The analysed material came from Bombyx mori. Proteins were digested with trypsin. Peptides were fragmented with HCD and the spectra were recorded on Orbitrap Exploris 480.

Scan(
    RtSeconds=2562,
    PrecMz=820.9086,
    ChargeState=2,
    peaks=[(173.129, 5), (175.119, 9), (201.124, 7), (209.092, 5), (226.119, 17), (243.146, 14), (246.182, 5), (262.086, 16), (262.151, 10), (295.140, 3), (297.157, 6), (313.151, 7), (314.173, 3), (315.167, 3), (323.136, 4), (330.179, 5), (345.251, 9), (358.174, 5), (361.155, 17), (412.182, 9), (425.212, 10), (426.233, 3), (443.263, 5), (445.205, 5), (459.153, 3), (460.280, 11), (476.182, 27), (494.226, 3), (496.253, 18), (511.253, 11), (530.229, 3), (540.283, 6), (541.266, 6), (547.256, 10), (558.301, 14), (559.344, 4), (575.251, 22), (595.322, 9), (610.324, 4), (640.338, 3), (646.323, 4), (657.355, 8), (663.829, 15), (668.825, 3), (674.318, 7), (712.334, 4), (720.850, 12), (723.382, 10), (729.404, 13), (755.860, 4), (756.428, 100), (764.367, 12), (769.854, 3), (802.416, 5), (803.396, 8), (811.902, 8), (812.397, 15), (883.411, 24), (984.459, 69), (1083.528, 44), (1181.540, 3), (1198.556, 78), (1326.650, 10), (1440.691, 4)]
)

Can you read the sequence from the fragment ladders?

The precursor m/z of 820.9086 at charge 2+ translates to a neutral mass of 1639.803 Da.

The y ladder begins at 19.018 (water plus a proton) and is read from the C-terminus:
y1 175.119: +156.101 = R
y2 262.151: +87.032 = S
y3 425.212: +163.061 = Y
y4 496.253: +71.041 = A
y5 595.322: +99.069 = V
y6 723.382: +128.060 = Q
y7 883.411: +160.029 = C(+57.02)
y8 984.459: +101.048 = T
y9 1083.528: +99.069 = V
y10 1198.556: +115.028 = D
y11 1326.650: +128.094 = K
y12 1440.691: +114.041 = N
Last y ion to MH+: 200.12 = a gap that may be L/I + S, or T + V (this step gives no order)

The b-ion series, read from the N-terminus, with a start of 1.007 (one proton):
b2 201.124: +200.117 = a gap that may be L/I + S, or T + V (this step gives no order)
b3 315.167: +114.043 = N
b4 443.263: +128.096 = K
b6 657.355: +214.092 = a gap that may be D + V (this step gives no order)

Together the steps give <200.117>NKDVTC[+57.0215]QVAYSR, with each open stretch written as its mass.

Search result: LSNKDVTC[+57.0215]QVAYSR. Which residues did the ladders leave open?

The gap of 200.117 is LS, calculated 200.116.
The whole peptide comes to 1639.799 Da, against 1639.803 measured.

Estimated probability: 99%
What each peak is: a2 (173.129) | y1 (175.119) | b2 (201.124) | NK internal (243.146) | TC[+57.0215] internal (262.086) | y2 (262.151) | b3-18 (297.157) | b3 (315.167) | SNK internal (330.179) | NKD internal (358.174) | VTC[+57.0215] internal (361.155) | y3 (425.212) | b4-17 (426.233) | b4 (443.263) | SNKD internal (445.205) | DVTC[+57.0215] internal (476.182) | y4 (496.253) | b5-18 (540.283) | b5-17 (541.266) | y5 (595.322) | b6-17 (640.338) | b6 (657.355) | y11^2 (663.829) | y12-17^2 (712.334) | y12^2 (720.850) | y6 (723.382) | y13-17^2 (755.860) | y13^2 (764.367) | parent-18^2 (811.902) | parent-17^2 (812.397) | y7 (883.411) | y8 (984.459) | y9 (1083.528) | y10 (1198.556) | y11 (1326.650) | y12 (1440.691)